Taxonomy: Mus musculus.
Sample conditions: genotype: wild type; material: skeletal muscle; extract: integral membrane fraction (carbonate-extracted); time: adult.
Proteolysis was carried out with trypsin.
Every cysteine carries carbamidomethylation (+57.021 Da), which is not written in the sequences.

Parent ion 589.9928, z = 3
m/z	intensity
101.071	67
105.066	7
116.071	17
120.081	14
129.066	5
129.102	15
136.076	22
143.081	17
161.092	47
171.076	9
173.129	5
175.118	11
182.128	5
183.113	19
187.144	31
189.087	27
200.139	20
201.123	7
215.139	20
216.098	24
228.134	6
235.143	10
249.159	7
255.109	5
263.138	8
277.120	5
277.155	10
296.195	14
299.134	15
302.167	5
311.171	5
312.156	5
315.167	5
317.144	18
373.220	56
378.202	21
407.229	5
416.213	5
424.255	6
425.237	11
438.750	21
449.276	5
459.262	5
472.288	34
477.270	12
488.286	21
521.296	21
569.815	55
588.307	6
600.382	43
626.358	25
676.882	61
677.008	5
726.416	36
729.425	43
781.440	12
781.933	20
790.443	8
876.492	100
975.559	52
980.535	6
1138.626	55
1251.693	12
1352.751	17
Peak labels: 175.118 is y1 +R, 373.220 is y3 +PT, 472.288 is y4 +V, 600.382 is y5 +K, 729.425 is y6 +E, 876.492 is y7 +F, 438.750 is y7++, 975.559 is y8 +V, 488.286 is y8++, 1138.626 is y9 +Y, 569.815 is y9++, 626.358 is y10++ +L, 1352.751 is y11 +T, 676.882 is y11++, 726.416 is y12++ +V, 790.443 is y13++ +Q, 189.087 is b2 +TS, 317.144 is b3 +Q, 416.213 is b4 +V, 228.134 is y4-NH3++, 781.440 is y13-H2O++, 781.933 is y13-NH3++, 171.076 is b2-H2O, 299.134 is b3-H2O, 161.092 is a2, 173.129 is int. VT-CO, 183.113 is int. VT-H2O, 187.144 is int. TL-CO, 201.123 is int. VT, 215.139 is int. TL, 216.098 is int. SQ, 235.143 is int. YV-CO, 249.159 is int. LY-CO, 263.138 is int. YV, 277.120 is int. FE, 277.155 is int. LY, 315.167 is int. SQV, 378.202 is int. TLY, 477.270 is int. VTLY, 101.071 is imm Q, 120.081 is imm F, 136.076 is imm Y
Suggested sequence: TSQVTLYVFEKVPTR
ID confidence: confident
Modifications: none; Elemental formula: C81H130N20O24; Bonds covered: 12 of 14; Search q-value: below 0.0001; From protein: Myelin protein P0 (Mpz, P27573); Protein positions: 139-153; Taxon: Mus musculus